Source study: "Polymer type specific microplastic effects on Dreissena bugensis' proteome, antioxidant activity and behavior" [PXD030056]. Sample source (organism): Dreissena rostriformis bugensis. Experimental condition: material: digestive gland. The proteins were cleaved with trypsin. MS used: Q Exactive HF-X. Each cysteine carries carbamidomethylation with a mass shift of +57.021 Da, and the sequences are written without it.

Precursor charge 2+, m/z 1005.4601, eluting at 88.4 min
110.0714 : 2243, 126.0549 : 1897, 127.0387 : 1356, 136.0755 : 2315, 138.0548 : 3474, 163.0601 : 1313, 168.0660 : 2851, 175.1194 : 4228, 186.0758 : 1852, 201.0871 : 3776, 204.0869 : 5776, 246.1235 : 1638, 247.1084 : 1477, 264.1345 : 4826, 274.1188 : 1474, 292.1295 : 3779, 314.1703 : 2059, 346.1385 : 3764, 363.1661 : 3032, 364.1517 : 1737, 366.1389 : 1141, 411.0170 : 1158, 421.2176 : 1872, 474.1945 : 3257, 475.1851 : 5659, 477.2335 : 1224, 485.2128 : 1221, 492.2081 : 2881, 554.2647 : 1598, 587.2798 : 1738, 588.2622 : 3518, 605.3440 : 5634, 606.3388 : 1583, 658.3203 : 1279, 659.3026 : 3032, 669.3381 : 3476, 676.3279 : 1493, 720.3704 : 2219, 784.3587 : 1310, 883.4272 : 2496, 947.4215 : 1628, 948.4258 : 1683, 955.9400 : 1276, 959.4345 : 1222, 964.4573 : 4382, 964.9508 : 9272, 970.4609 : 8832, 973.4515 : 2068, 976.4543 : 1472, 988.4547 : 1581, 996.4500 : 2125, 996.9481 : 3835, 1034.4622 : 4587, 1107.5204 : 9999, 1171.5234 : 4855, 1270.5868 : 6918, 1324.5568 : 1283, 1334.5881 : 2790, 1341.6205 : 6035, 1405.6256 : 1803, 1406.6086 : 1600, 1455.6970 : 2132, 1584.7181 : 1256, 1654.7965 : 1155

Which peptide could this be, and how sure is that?
QYAELAYHSYDAIYM(+15.99)R - 99%

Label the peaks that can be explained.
[(175.1194, "y1"), (485.2128, "y3"), (669.3381, "y5"), (784.3587, "y6"), (947.4215, "y7"), (1034.4622, "y8"), (1171.5234, "y9"), (1334.5881, "y10"), (1405.6256, "y11"), (292.1295, "b2"), (363.1661, "b3"), (492.2081, "b4"), (676.3279, "b6"), (976.4543, "b8"), (421.2176, "y3-CH4SO"), (605.3440, "y5-CH4SO"), (720.3704, "y6-CH4SO"), (883.4272, "y7-CH4SO"), (970.4609, "y8-CH4SO"), (1107.5204, "y9-CH4SO"), (1270.5868, "y10-CH4SO"), (1341.6205, "y11-CH4SO"), (1654.7965, "y14-CH4SO"), (274.1188, "b2-H2O"), (346.1385, "b3-NH3"), (474.1945, "b4-H2O"), (475.1851, "b4-NH3"), (587.2798, "b5-H2O"), (588.2622, "b5-NH3"), (658.3203, "b6-H2O"), (659.3026, "b6-NH3"), (959.4345, "b8-NH3"), (1324.5568, "b11-NH3"), (264.1345, "a2"), (973.4515, "prec-CH4SO^2"), (996.4500, "prec-H2O^2"), (996.9481, "prec-NH3^2"), (201.0871, "internal-AE"), (314.1703, "internal-AEL"), (364.1517, "internal-YAE"), (477.2335, "internal-YAEL"), (110.0714, "Imm-H"), (136.0755, "Imm-Y"), (948.4258, "y7 iso1")]

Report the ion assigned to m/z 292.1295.
The peak at m/z 292.1295 belongs to b2, i.e. the first 2 residues (QY), charge 1+.

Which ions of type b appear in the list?
b2, b3, b4, b6 and b8.

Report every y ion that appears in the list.
y1, y3, y5, y6, y7, y8, y9, y10 and y11.